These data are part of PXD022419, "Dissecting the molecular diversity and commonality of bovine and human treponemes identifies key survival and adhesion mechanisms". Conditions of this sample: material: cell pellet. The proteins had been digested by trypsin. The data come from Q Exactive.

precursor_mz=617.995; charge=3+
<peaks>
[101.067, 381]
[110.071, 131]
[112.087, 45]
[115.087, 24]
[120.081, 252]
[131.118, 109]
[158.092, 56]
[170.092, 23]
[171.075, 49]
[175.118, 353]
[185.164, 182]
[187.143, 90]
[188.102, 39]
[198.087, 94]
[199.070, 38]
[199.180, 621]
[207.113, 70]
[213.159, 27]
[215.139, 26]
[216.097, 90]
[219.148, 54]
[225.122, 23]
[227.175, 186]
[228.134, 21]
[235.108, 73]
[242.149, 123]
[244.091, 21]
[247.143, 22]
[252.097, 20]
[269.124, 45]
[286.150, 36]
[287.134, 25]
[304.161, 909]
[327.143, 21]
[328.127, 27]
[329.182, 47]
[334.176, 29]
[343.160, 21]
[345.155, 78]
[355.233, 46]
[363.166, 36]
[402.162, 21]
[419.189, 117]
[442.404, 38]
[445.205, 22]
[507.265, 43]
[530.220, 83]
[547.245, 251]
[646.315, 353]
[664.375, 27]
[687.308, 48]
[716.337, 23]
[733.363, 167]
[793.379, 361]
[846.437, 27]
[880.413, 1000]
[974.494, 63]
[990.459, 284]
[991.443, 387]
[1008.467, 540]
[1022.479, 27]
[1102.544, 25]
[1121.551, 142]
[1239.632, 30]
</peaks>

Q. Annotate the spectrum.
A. 110.071 imm(H) | 112.087 imm(R-17) | 120.081 imm(F) | 158.092 y1-17 | 175.118 y1 | 185.164 a2 | 213.159 b2 | 286.150 y2-17 | 507.265 y4 | 716.337 y6-17 | 733.363 y6 | 846.437 y7 | 974.494 y8 | 1102.544 y9 | 1239.632 y10

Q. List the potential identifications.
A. VIEGTIHQQLPEGFQR - secure, 99%
Apparently also in the isolation window: ILQSFVQDER (2+), giving 227.175 b2 | 304.161 y2 | 355.233 b3 | 419.189 y3 | 547.245 y4 | 646.315 y5 | 793.379 y6 | 880.413 y7 | 1008.467 y8 | 1121.551 y9